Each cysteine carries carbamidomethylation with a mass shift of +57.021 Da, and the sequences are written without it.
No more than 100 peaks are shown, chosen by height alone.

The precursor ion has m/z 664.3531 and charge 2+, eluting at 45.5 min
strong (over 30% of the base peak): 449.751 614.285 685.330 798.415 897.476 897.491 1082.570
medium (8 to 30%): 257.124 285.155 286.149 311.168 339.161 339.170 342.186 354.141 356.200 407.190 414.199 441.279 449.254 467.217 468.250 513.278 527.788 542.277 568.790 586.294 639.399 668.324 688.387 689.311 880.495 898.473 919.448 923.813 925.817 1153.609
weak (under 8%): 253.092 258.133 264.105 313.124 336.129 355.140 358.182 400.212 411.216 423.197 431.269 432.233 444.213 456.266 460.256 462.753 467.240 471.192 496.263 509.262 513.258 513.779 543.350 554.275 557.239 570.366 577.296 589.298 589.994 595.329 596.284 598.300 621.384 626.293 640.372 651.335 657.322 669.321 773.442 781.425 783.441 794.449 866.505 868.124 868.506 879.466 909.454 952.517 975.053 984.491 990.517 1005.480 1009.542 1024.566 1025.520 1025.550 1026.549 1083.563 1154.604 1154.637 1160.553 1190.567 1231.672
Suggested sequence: DHTLFALVQGAVG
Confidence in the match: 0.99
Molecular formula: C60H94N16O18
Precursor mass error: -1.2 ppm
Intensity explained: 48%
Cleavages seen: 10 of 12
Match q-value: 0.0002
Protein: Large ribosomal subunit protein bL27 (rpmA, B8GYX1)
Residues: 56-68
Neutral mass: 1326.692 Da
Termini: one end was not made by the enzyme
Residues the ladder does not order: D1-H2, V12-G13
Fragment assignments:
685.330 b6
798.415 b7
1082.570 b10
897.476 b8
614.285 b5
898.473 b8 M+1
513.278 b9^2
285.155 y4-18
354.141 b3
586.294 a5
1153.609 b11
467.217 b4
449.254 b8^2
414.199 y5-17
257.124 int. QGA
568.790 b11-17^2
513.779 b9^2 M+1
253.092 b2
513.258 y6-17
577.296 b11^2
1154.604 b11 M+1
336.129 b3-18
596.284 b5-18
1025.550 b9
431.269 int. FALV
879.466 b8-18

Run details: This sample is of Caulobacter vibrioides NA1000 origin. Recorded for this sample: strain: NA1000; material: whole cells. Protease for the digest: trypsin. Data were collected on timsTOF Pro.